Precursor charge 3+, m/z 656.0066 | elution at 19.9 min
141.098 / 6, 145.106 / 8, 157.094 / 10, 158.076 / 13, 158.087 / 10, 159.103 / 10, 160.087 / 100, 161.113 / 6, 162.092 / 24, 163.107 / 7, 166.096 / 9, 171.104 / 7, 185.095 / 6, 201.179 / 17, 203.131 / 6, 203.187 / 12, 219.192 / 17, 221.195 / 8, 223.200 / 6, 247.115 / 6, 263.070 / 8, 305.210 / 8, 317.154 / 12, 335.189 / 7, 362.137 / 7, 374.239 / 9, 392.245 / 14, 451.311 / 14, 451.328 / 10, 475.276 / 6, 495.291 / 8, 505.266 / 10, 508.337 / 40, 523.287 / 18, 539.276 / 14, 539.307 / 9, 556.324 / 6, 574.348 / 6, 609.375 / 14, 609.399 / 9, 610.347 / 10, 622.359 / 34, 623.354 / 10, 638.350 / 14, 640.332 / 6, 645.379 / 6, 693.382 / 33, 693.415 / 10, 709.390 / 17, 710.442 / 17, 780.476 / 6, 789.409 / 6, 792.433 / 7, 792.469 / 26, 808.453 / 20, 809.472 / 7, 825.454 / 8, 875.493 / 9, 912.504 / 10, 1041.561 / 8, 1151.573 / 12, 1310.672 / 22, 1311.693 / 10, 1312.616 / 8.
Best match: (+304.21)-SM(+15.99)VAVMDSDTTGK(+304.21) (possible, 60%) / (+304.21)-SMVAVM(+15.99)DSDTTGK(+304.21) (unlikely, 35%)
Protein match: Calpain small subunit 1 (Capns1, O88456)
Explained peaks for the first candidate:
508.337 y2
1310.672 y10-H2O
808.453 b5
710.442 y4
709.390 b4
638.350 b3
392.245 b1
451.311 y1
539.276 b2
505.266 y7-H2O(2+)
693.415 y4-NH3
912.504 y6
610.347 a3
875.493 b6-CH4SO
609.399 y3
825.454 y5
574.348 b3-CH4SO

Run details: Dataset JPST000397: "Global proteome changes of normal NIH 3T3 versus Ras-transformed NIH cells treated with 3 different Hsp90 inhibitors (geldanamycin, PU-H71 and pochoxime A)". Species: Mus musculus. Experimental condition: material: cultured fibroblast cells; time: 24 h treatment; medium: DMEM with 10% fetal bovine serum; mixed in run: normal NIH-3T3 and Ras-transformed NIH-3T3 cells treated with vehicle (DMSO), geldanamycin, PU-H71 or pochoxime A. Cleaved with trypsin. The experiment used TripleTOF 5600 as its mass spectrometer.